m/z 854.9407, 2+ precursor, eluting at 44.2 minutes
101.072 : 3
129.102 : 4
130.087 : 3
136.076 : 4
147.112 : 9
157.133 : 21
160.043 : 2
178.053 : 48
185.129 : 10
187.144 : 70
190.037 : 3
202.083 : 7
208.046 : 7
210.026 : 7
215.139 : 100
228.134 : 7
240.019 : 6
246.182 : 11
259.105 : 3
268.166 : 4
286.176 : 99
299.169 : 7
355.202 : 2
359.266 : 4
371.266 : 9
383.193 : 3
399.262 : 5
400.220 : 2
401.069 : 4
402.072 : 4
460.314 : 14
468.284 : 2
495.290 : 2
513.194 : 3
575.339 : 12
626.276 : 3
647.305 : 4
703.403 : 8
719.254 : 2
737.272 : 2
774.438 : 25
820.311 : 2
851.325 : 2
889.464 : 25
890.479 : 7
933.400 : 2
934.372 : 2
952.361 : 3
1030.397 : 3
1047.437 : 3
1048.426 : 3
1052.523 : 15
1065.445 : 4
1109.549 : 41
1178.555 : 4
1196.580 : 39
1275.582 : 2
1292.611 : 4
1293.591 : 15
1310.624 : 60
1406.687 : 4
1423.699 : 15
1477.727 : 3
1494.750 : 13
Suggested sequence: TLAINSGYDAQDTIVK
How sure: 99%
PTMs: none
Theoretical neutral mass: 1707.8679 Da
Precursor mass error: -0.6 ppm
Matched intensity: 83%
Bond coverage: 14 of 15
Observed mass: 1707.867 Da
Marked peaks:
101.072 : 3 <Imm-Q>
129.102 : 4 <y1-H2O>
130.087 : 3 <y1-NH3>
136.076 : 4 <Imm-Y>
147.112 : 9 <y1>
157.133 : 21 <int. LA-CO>
160.043 : 2 <unassigned>
178.053 : 48 <unassigned>
185.129 : 10 <int. LA>
187.144 : 70 <a2>
190.037 : 3 <unassigned>
202.083 : 7 <int. NS>
208.046 : 7 <unassigned>
210.026 : 7 <unassigned>
215.139 : 100 <b2>
228.134 : 7 <int. IN>
240.019 : 6 <unassigned>
246.182 : 11 <y2>
259.105 : 3 <int. NSG>
268.166 : 4 <b3-H2O>
286.176 : 99 <b3>
299.169 : 7 <int. AIN>
355.202 : 2 <unassigned>
359.266 : 4 <y3>
371.266 : 9 <a4>
383.193 : 3 <unassigned>
399.262 : 5 <b4>
400.220 : 2 <unassigned>
401.069 : 4 <unassigned>
402.072 : 4 <unassigned>
460.314 : 14 <y4>
468.284 : 2 <unassigned>
495.290 : 2 <b5-H2O>
513.194 : 3 <unassigned>
575.339 : 12 <y5>
626.276 : 3 <unassigned>
647.305 : 4 <y12-NH3++>
703.403 : 8 <y6>
719.254 : 2 <unassigned>
737.272 : 2 <unassigned>
774.438 : 25 <y7>
820.311 : 2 <unassigned>
851.325 : 2 <unassigned>
889.464 : 25 <y8>
890.479 : 7 <unassigned>
933.400 : 2 <unassigned>
934.372 : 2 <unassigned>
952.361 : 3 <unassigned>
1030.397 : 3 <unassigned>
1047.437 : 3 <unassigned>
1048.426 : 3 <unassigned>
1052.523 : 15 <y9>
1065.445 : 4 <unassigned>
1109.549 : 41 <y10>
1178.555 : 4 <unassigned>
1196.580 : 39 <y11>
1275.582 : 2 <unassigned>
1292.611 : 4 <y12-H2O>
1293.591 : 15 <y12-NH3>
1310.624 : 60 <y12>
1406.687 : 4 <y13-NH3>
1423.699 : 15 <y13>
1477.727 : 3 <y14-NH3>
1494.750 : 13 <y14>

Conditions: Protein digestion was performed with trypsin. The measurements used Q Exactive as the mass spectrometer and HCD for fragmentation.